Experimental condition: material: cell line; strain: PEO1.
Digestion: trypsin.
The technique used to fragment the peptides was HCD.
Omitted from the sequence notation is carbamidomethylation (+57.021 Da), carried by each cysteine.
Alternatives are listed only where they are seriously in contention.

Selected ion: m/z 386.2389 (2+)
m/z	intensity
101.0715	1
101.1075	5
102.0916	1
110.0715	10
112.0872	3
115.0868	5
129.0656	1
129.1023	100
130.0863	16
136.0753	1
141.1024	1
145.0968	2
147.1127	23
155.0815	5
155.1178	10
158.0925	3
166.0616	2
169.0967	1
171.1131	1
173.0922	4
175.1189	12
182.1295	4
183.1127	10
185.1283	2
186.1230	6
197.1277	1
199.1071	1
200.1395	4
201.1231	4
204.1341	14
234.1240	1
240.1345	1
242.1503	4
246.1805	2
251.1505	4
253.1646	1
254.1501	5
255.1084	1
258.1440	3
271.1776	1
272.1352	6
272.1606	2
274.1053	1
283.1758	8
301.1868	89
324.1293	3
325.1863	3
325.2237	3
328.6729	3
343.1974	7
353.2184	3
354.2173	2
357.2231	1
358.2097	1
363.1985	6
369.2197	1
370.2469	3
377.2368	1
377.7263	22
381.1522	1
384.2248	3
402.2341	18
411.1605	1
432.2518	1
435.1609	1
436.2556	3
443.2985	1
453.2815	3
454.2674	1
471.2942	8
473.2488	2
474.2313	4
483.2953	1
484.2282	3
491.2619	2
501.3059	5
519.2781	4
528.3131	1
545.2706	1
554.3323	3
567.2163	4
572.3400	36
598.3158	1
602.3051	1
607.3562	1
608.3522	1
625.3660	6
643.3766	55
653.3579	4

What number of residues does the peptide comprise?
8 amino acid residues.

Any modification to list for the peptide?
The answer is no.

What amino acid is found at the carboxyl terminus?
Lysine [K].

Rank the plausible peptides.
1) KAAVTPGK: 99%

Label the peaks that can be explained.
* 129.10 = y1-H2O
* 301.19 = y3
* 643.38 = y7
* 572.34 = y6
* 147.11 = y1
* 377.73 = precursor-NH3^2+
* 402.23 = y4
* 130.09 = y1-NH3
* 204.13 = y2
* 183.11 = b2-NH3
* 283.18 = y3-H2O
* 471.29 = b5
* 343.20 = internal-AAVT
* 186.12 = y2-H2O
* 625.37 = b7
* 155.08 = internal-PG
* 101.11 = a1
* 254.15 = b3-NH3
* 501.31 = y5
* 242.15 = y5-H2O^2+
* 182.13 = b2-H2O
* 200.14 = b2
* 201.12 = internal-VT
* 384.22 = y4-H2O
* 453.28 = b5-H2O
* 370.25 = b4
* 554.33 = y6-H2O
* 353.22 = b4-NH3
* 272.16 = internal-AVT
* 171.11 = internal-AV
* 377.24 = precursor-H2O^2+
* 199.11 = internal-TP
* 443.30 = a5
* 483.30 = y5-H2O
* 607.36 = b7-H2O
* 253.16 = b3-H2O
* 271.18 = b3
* 454.27 = b5-NH3

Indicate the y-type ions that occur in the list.
y1, y2, y3, y4, y5, y6 and y7.

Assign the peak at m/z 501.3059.
m/z 501.3059 is due to y5, that is, the last 5 residues (VTPGK), charge 1+.

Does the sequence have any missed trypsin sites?
Missed cleavages: 1; C-terminal to K1.

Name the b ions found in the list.
b2, b3, b4, b5 and b7.